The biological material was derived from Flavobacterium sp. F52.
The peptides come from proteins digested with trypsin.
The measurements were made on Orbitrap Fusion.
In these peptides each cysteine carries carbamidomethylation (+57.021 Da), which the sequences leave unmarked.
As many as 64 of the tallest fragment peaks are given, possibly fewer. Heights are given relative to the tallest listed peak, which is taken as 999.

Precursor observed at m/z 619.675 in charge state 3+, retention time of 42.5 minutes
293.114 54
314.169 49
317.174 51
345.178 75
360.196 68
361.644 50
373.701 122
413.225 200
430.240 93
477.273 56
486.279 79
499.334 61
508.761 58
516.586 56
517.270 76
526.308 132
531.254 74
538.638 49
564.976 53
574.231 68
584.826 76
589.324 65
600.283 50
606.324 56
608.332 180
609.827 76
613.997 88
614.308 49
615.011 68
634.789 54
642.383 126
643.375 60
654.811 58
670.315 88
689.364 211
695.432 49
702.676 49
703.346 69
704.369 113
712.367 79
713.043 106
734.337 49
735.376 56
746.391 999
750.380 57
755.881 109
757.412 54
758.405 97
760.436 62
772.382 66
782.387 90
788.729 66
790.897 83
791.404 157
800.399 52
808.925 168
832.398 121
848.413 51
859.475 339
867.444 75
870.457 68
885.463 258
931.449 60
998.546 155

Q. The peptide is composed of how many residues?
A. 16 amino acid residues.

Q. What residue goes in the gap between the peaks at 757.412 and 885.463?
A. Here the gap is 128.051, a match for glutamine (Q) with its residue mass of 128.059.

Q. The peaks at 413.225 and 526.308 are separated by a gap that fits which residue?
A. Measured gap 113.083 versus residue mass 113.084: a match to leucine or isoleucine (L/I).

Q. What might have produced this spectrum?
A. KLTEGIDQLLGYLTHR
Probability: 0.99
Alternative assignments: -

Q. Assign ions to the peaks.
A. y6+ at 746.39, y7+ at 859.48, b8+ at 885.46, y5+ at 689.36, y3+ at 413.23, y10++ at 608.33, b9+ at 998.55, y4+ at 526.31, b6+ at 642.38, y6++ at 373.70, y7++ at 430.24, p-NH3+++ at 614.00, b11++ at 584.83, b8-H2O+ at 867.44, b7+ at 757.41

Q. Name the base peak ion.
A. For m/z 746.391, the assignment is y6+: the last 6 residues (GYLTHR), charge 1+.